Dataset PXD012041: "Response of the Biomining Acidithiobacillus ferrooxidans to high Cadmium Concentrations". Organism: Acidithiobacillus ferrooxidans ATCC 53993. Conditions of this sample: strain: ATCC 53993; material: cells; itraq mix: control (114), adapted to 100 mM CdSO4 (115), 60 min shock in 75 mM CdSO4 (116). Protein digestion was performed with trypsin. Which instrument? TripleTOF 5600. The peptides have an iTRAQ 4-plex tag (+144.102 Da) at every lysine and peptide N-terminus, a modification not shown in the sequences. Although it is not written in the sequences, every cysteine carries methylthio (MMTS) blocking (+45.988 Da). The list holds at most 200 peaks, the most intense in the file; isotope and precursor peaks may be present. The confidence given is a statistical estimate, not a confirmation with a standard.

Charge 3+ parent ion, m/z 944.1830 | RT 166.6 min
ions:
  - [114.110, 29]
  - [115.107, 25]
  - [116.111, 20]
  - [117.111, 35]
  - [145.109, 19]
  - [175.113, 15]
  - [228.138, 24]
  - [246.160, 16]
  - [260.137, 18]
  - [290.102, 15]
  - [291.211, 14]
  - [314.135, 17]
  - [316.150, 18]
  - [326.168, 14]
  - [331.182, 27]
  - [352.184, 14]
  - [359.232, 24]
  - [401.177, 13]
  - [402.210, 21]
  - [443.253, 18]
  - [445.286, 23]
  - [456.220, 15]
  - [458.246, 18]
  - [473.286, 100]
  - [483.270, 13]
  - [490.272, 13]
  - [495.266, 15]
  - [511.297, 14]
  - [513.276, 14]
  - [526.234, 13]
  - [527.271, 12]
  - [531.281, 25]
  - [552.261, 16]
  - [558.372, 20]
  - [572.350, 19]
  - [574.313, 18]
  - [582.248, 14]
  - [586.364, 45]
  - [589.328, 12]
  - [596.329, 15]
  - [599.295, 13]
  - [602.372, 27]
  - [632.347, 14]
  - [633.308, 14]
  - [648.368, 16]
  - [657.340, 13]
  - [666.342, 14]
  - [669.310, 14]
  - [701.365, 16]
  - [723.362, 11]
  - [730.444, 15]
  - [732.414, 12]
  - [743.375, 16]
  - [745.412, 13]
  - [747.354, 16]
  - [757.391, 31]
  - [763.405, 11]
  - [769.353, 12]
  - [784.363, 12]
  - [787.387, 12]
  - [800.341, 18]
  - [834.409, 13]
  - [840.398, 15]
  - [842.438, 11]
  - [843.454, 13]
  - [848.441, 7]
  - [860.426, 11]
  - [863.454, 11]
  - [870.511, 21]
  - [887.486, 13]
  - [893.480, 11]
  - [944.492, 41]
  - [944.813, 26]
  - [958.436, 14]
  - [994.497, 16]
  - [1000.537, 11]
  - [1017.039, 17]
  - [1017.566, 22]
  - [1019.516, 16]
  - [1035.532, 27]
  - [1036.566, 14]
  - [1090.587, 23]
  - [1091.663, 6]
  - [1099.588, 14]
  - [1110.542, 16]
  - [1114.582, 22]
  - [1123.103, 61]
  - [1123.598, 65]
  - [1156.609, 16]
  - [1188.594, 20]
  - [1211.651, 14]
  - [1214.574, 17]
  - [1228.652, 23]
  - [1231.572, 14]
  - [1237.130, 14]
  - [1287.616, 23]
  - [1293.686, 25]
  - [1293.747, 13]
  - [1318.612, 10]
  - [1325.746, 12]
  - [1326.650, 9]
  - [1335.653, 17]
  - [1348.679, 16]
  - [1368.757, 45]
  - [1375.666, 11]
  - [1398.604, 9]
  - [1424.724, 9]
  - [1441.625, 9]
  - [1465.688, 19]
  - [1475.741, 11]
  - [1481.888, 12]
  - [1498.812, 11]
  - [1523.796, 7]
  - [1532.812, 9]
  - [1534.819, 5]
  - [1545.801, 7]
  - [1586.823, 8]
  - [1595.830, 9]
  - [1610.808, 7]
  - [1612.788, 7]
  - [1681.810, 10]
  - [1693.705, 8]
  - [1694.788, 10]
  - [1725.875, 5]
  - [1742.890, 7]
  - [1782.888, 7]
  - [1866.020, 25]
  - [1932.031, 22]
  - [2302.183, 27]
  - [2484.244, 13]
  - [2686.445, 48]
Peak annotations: 572.350 = y5, 870.511 = y8 +GQL, 1017.566 = y9 +F, 1498.812 = y13, 1932.031 = y17, 1017.039 = y18++ +T, 1123.103 = y20++ +PD, 246.160 = b1 +T, 473.286 = b3 +IN, 586.364 = b4 +I, 1368.757 = y12-NH3, 1595.830 = y14-NH3, 1114.582 = y20-NH3++, 1000.537 = b17-H2O++, 445.286 = a3, 558.372 = a4, 314.135 = internal-PDT, 316.150 = internal-DTV, 326.168 = internal-IPD, 145.109 = tag ion, 114.110 = reporter ion, 115.107 = reporter ion, 116.111 = reporter ion, 117.111 = reporter ion, 1123.598 = y20++ M+1
Potential peptides:
#1 TINIPDTVGYNLPDRFGQLVANLR (confidence 90%)
PTMs: only the fixed ones; Chemical formula: C124[13C]3H204N35[15N]O37; Calculated monoisotopic mass: 2829.5259 Da; Error: +0.4 ppm; Matched intensity: 31%; From protein: 2-isopropylmalate synthase (leuA-1, B7J7R3); Organism: Acidithiobacillus ferrooxidans; Neutral mass: 2829.527 Da; Residues the ladder does not order: I2-N3, P5-D6, V8-N11, L12-R15, G17-L19, V20-R24